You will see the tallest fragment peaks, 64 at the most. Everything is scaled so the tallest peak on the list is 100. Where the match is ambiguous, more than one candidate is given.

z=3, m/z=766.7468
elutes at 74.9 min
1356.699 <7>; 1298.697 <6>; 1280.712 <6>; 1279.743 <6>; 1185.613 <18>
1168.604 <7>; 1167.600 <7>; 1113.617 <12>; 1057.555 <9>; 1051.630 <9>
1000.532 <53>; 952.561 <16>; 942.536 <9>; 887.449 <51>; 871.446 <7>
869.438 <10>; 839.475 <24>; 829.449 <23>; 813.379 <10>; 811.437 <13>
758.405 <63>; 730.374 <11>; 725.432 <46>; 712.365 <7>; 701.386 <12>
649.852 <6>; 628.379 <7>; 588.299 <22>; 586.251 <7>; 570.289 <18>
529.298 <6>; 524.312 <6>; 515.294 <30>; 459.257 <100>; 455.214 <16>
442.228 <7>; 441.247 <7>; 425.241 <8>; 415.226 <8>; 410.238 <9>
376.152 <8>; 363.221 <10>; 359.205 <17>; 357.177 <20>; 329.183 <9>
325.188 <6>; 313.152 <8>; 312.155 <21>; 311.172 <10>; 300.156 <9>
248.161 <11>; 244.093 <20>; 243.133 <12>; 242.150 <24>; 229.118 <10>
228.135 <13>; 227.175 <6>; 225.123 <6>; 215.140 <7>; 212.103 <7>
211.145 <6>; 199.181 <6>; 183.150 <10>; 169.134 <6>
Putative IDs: {"IQSVTGSGVIDQIIEGLEPNTK": "99%"}
Modified residues: none; Formula: C99H168N26O36; Share of listed intensity explained: 70%; Taxon: Photorhabdus laumondii; Observed mass: 2297.219 Da
Annotation: 248.161 (y2); 459.257 (y4); 588.299 (y5); 701.386 (y6); 758.405 (y7); 887.449 (y8); 1000.532 (y9); 1113.617 (y10); 1356.699 (y12); 242.150 (b2); 329.183 (b3); 529.298 (b5); 730.374 (b8); 829.449 (b9); 942.536 (b10); 1057.555 (b11); 1185.613 (b12); 1298.697 (b13); 441.247 (y4-H2O); 442.228 (y4-NH3); 570.289 (y5-H2O); 869.438 (y8-H2O); 225.123 (b2-NH3); 311.172 (b3-H2O); 312.155 (b3-NH3); 410.238 (b4-H2O); 712.365 (b8-H2O); 811.437 (b9-H2O); 1167.600 (b12-H2O); 199.181 (internal-II-CO); 212.103 (internal-PN); 215.140 (internal-IE-CO); 227.175 (internal-II); 229.118 (internal-ID); 243.133 (internal-IE); 244.093 (internal-DQ); 300.156 (internal-IEG); 313.152 (internal-PNT); 357.177 (internal-IDQ); 1168.604 (b12-H2O iso1)

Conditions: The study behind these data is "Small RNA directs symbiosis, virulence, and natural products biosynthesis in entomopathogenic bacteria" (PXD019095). The sample is from Photorhabdus laumondii. enzyme=trypsin. For these measurements the instrument was Q Exactive.